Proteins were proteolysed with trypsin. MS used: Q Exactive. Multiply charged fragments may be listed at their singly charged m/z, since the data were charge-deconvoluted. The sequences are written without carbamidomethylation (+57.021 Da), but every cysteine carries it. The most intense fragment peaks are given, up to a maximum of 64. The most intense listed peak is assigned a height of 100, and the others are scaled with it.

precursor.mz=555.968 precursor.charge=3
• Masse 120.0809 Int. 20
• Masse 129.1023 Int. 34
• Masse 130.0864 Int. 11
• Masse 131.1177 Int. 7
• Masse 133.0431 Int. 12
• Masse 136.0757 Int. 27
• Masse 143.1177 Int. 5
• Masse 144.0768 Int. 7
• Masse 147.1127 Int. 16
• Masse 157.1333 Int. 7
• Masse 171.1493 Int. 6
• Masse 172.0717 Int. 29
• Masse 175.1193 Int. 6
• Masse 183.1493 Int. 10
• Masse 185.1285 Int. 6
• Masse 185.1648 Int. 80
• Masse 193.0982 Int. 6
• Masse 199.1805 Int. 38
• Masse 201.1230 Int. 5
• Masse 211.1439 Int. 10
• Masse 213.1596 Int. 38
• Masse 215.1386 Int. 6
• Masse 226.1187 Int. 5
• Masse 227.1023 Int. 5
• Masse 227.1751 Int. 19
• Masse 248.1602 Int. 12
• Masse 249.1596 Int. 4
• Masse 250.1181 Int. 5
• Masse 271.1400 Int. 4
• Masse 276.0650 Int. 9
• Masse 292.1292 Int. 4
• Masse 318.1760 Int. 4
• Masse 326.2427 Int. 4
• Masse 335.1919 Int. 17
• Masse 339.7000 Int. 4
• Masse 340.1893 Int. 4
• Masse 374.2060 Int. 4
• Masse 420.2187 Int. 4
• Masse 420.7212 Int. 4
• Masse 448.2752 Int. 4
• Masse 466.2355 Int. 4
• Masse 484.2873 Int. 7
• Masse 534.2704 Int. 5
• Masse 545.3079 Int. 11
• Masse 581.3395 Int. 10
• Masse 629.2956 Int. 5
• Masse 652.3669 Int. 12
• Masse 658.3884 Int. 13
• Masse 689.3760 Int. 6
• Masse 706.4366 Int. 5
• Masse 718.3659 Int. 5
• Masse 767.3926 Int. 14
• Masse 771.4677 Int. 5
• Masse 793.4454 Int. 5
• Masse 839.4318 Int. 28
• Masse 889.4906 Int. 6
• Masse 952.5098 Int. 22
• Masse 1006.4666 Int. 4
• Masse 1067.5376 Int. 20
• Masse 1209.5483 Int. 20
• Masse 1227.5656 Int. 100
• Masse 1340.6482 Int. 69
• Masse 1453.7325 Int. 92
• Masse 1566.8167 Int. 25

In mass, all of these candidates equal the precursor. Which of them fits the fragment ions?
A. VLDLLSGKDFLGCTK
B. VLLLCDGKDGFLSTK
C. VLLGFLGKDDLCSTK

Pick B, VLLLCDGKDGFLSTK.

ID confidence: 0.99
Assignments:
147.1127,y(1) +K
248.1602,y(2) +T
335.1919,y(3) +S
448.2752,y(4) +L
652.3669,y(6) +GF
767.3926,y(7) +D
952.5098,y(9) +GK
1067.5376,y(10) +D
534.2704,y(10)^2
1227.5656,y(11) +C
1340.6482,y(12) +L
1453.7325,y(13) +L
1566.8167,y(14) +L
213.1596,b(2) +VL
326.2427,b(3) +L
129.1023,y(1)-H2O
130.0864,y(1)-NH3
318.1760,y(6)-NH3^2
1209.5483,y(11)-H2O
718.3659,y(13)-H2O^2
185.1648,a(2)
199.1805,internal LL-CO
201.1230,internal LS
227.1751,internal LL
276.0650,internal CD
120.0809,imm. F
133.0431,imm. C(cam)